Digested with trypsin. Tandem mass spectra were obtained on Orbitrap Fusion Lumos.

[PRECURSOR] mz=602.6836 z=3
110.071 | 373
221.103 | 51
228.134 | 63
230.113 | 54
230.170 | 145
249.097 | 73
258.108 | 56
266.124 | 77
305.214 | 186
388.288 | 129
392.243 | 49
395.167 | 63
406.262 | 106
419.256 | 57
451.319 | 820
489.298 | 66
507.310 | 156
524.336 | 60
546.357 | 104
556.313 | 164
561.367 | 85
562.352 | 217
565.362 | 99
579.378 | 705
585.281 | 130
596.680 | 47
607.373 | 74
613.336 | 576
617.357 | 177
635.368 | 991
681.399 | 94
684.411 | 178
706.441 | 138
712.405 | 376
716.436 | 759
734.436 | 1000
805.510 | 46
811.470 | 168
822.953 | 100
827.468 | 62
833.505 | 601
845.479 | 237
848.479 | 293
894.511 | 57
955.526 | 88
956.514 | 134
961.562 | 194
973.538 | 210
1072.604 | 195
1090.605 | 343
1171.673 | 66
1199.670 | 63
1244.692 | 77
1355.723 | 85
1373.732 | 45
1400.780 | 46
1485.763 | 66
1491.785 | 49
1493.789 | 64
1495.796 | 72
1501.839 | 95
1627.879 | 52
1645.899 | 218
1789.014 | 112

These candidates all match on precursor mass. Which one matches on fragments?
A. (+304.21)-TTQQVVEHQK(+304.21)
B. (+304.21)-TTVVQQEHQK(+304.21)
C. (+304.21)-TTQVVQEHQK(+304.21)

Option: C; peptide: (+304.21)-TTQVVQEHQK(+304.21).

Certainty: secure, 99%
Peak labels: 110.071 -> imm H, 228.134 -> internal-QV, 230.113 -> internal-TQ, 258.108 -> internal-QE, 266.124 -> internal-HQ, 305.214 -> whole tag, 395.167 -> internal-QEH, 406.262 -> b1, 451.319 -> y1, 489.298 -> b2-H2O, 507.310 -> b2, 561.367 -> y2-H2O, 562.352 -> y2-NH3, 579.378 -> y2, 596.680 -> precursor-H2O+++, 607.373 -> a3, 617.357 -> b3-H2O, 635.368 -> b3, 706.441 -> a4, 716.436 -> y3, 734.436 -> b4, 805.510 -> a5, 827.468 -> y4-H2O, 833.505 -> b5, 845.479 -> y4, 955.526 -> y5-H2O, 956.514 -> y5-NH3, 961.562 -> b6, 973.538 -> y5, 1072.604 -> y6, 1090.605 -> b7, 1171.673 -> y7, 1355.723 -> b9, 1400.780 -> y9